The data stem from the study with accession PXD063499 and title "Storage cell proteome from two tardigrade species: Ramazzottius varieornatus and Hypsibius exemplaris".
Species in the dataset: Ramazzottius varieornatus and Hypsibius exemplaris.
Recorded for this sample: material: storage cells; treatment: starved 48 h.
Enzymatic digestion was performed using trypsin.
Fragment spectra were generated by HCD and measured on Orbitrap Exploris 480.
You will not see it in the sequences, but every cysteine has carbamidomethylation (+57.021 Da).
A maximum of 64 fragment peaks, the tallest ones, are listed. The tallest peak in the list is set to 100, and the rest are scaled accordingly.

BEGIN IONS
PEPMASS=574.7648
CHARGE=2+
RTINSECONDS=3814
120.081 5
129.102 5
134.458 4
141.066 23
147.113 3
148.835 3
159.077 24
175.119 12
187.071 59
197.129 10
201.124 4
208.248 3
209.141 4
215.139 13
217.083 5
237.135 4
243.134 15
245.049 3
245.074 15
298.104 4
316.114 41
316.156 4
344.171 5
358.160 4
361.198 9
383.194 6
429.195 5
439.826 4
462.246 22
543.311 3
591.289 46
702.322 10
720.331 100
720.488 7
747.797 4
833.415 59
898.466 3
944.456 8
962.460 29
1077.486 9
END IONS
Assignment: ADELEETWR
ID confidence: 99%
Modified residues: none
Precursor mass error: +0.4 ppm
Bond coverage: 8 of 8
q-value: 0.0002
Protein: Glucose-6-phosphate 1-dehydrogenase (RvY_05082-1, A0A1D1UTU6)
Location: 469-477
Observed mass: 1147.515 Da
Order not shown by the fragments: none
Identified fragments: 720.331 [y5], 187.071 [b2], 833.415 [y6], 591.289 [y4], 316.114 [b3], 962.460 [y7], 159.077 [a2], 462.246 [y3], 243.134 [internal EL], 215.139 [internal EL-CO], 175.119 [y1], 702.322 [y5-H2O], 361.198 [y2], 1077.486 [y8], 944.456 [y7-H2O], 429.195 [b4], 344.171 [y2-NH3], 298.104 [b3-H2O], 358.160 [internal DEL]